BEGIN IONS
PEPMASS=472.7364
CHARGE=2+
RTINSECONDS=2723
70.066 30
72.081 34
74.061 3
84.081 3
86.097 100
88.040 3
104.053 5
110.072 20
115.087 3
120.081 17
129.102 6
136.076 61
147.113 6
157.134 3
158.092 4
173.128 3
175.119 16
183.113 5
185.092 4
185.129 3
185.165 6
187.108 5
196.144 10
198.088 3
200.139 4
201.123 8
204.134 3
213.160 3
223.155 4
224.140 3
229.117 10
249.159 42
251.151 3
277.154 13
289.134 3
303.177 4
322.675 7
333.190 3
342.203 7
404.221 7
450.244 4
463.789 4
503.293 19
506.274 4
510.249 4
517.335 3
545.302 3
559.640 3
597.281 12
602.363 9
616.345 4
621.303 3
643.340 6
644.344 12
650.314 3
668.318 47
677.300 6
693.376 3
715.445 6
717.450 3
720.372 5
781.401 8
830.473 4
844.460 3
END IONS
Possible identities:
  YLASGFMR - 0.99
Modifications: none
Molecular formula: C43H65N11O11S
Monoisotopic mass: 943.4586 Da
Error: -0.3 ppm
Explained intensity: 53%
Source protein: Vitamin B12-dependent ribonucleotide reductase (Pden_0951, A1B0L8)
Position in protein: 400-407
Organism: Paracoccus denitrificans
Order taken from the database: G5-M7
Fragment assignments:
* 86.097 = L/I immonium
* 104.053 = M immonium
* 120.081 = F immonium
* 136.076 = Y immonium
* 157.134 = internal LA-CO
* 158.092 = y1-NH3
* 175.119 = y1
* 185.129 = internal LA
* 249.159 = a2
* 277.154 = b2
* 289.134 = y2-NH3
* 510.249 = y4
* 597.281 = y5
* 621.303 = b6-H2O
* 650.314 = y6-H2O
* 668.318 = y6
* 781.401 = y7
Probably mixed in: LDLVVAGTR, 2+, precursor 472.28. Ions: b2 229.117, y3 333.190, b3 342.203, y5 503.293, y6 602.363, y7 715.445, y8 830.473

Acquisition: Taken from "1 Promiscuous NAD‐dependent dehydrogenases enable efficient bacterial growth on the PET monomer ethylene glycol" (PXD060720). The biological material was derived from Paracoccus denitrificans SD1. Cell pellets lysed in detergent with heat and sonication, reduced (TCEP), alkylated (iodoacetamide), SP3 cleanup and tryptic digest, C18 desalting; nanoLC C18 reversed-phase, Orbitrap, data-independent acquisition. Experimental condition: material: cells. Proteolysis was carried out with trypsin. Tandem mass spectra were obtained on Orbitrap Exploris 480 by means of HCD fragmentation.